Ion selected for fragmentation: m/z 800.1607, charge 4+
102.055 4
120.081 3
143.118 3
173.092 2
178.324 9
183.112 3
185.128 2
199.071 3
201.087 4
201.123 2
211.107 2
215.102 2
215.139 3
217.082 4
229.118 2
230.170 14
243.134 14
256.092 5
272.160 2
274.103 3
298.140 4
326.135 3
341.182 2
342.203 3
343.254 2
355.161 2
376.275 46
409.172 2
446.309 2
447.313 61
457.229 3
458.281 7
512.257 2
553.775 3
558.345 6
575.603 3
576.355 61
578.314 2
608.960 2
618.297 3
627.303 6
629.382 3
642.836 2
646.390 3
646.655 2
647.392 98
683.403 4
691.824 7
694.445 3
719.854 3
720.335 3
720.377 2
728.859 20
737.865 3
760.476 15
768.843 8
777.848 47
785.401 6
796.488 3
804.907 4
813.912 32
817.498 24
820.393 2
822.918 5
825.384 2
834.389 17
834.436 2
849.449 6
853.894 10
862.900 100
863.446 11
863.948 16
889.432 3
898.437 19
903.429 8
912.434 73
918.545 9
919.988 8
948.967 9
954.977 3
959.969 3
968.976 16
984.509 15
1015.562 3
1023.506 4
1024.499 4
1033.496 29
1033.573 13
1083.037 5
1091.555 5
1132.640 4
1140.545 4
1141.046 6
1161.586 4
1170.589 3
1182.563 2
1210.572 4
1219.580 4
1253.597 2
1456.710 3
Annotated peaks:
862.90: b13^2
647.39: y4
912.43: b14^2
576.36: y3
447.31: y2
777.85: b11^2
376.28: y1
813.91: b13-H3PO4^2
1033.50: b16^2
817.50: y6
728.86: b11-H3PO4^2
834.39: b12^2
968.98: b15^2
863.95: b14-H3PO4^2 iso1
984.51: b16-H3PO4^2
760.48: y5
243.13: LE internal
230.17: whole tag
1033.57: y8
863.45: b14-H3PO4^2
853.89: b13-H2O^2
918.55: y7
768.84: b11-H2O^2
903.43: b14-H2O^2
919.99: b15-H3PO4^2
458.28: b2
691.82: b9^2
1141.05: b18^2 iso1
627.30: b8^2
785.40: b12-H3PO4^2
558.35: y3-H2O
1083.04: b17^2
256.09: DTG-H2O internal
1091.56: b18-H3PO4^2
1132.64: y9
683.40: b4-H3PO4
1024.50: b16-H2O^2
1210.57: b20-H2O^2
217.08: DT internal
201.09: AE internal
1219.58: b20^2
1023.51: b6
102.06: Imm-E
1140.55: b18^2
199.07: DT-H2O internal
1015.56: y8-H2O
1170.59: b20-H3PO4^2
629.38: y4-H2O
553.78: b7-H2O^2
342.20: b4-H3PO4^2
959.97: b15-H2O^2
720.34: b10^2
796.49: b5-H3PO4
215.14: LE-CO internal
1456.71: b11-H3PO4
274.10: DTG internal
457.23: LEVD internal
618.30: b8-H2O^2
825.38: b12-H2O^2
512.26: b6^2
578.31: b8-H3PO4^2
173.09: AE-CO internal
642.84: b9-H3PO4^2
1182.56: b19-NH3^2
1253.60: b8
229.12: DL internal
201.12: DL-CO internal
272.16: TGI internal
343.25: b1
215.10: VD internal
185.13: IA internal
Call: (+229.16)-IDRS(+79.97)LETEEGDLGVLEVDTGIAEAK(+229.16)
Conf.: very strong, 99%
Mods: a TMT 6/10/11-plex tag on the N-terminus, phosphorylation on S4 and a TMT 6/10/11-plex tag on K25 | Formula: C128[13C]8H228N31[15N]2O52P | Monoisotopic mass: 3196.6158 Da | Precursor mass error: -0.7 ppm | Matched intensity: 89% | Bond coverage: 20 of 24 | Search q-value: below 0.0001 | Taxon: Mus musculus | Measured neutral mass: 3196.614 Da

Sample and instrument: The sample under study is from Mus musculus. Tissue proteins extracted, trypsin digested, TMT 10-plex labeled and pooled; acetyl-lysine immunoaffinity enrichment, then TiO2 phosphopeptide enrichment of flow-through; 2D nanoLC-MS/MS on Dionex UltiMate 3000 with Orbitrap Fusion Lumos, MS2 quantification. Proteins were proteolysed with trypsin. Instrument of acquisition: Orbitrap Fusion Lumos.